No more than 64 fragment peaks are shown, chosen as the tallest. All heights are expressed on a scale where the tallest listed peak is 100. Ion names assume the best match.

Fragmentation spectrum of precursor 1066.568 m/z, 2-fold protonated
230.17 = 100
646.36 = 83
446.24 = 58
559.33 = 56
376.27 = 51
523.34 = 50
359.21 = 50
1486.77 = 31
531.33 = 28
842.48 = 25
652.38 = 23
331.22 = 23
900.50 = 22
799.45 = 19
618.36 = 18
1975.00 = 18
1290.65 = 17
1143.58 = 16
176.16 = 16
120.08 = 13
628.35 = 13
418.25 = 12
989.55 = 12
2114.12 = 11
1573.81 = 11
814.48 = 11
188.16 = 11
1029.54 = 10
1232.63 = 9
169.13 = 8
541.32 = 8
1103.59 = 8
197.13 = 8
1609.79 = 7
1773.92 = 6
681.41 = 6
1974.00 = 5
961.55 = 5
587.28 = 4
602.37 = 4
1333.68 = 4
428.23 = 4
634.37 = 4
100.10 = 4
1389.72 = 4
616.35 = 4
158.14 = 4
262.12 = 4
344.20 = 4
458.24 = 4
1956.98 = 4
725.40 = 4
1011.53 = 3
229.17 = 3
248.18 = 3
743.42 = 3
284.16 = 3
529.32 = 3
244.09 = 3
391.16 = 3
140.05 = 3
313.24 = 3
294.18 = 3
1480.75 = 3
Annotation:
y1 +K(+229.16) 376.27
y2 +F 523.34
y3 +E 652.38
y4 +F 799.45
y5 +T 900.50
y6 +E 1029.54
y7 +N 1143.58
y8 +F 1290.65
y9 +V 1389.72
y10 +P 1486.77
y11 +S 1573.81
y13 +SL 1773.92
b1 +(+229.16)-E 359.21
b2 +S 446.24
b3 +L 559.33
b4 +S 646.36
b5 +P 743.42
b6 +V 842.48
b7 +F 989.55
b8 +N 1103.59
b9 +E 1232.63
b10 +T 1333.68
b11 +F 1480.75
b12 +E 1609.79
y3-18 634.37
y6-18 1011.53
b2-18 428.23
b3-18 541.32
b4-18 628.35
b5-18 725.40
a1 331.22
a2 418.25
a3 531.33
a4 618.36
a6 814.48
a7 961.55
int PV-28 169.13
int PV 197.13
int NE 244.09
int FN 262.12
int SPV 284.16
int PVF 344.20
int FNE 391.16
int PVFN 458.24
int PVFNE 587.28
imm(F) 120.08
intact tag 230.17
Peptide candidates:
#1 (+229.16)-ESLSPVFNETFEFK(+229.16), probability 0.99
Modified residues: a TMT 6/10/11-plex tag on the N-terminus and a TMT 6/10/11-plex tag on K14
Theoretical neutral mass: 2131.1243 Da
Intensity explained: 89%
Bonds covered: 13 of 13
Protein match: protein kinase C (NEMVEDRAFT_v1g93932, A7RUL8)
Residues: 111-124
Organism: Nematostella vectensis
Residues the ladder does not order: none

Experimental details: The sample material stems from Nematostella vectensis. Experimental condition: material: decellularized mesoglea (extracellular matrix). The proteins had been digested by trypsin. Tandem mass spectra were obtained on Q Exactive.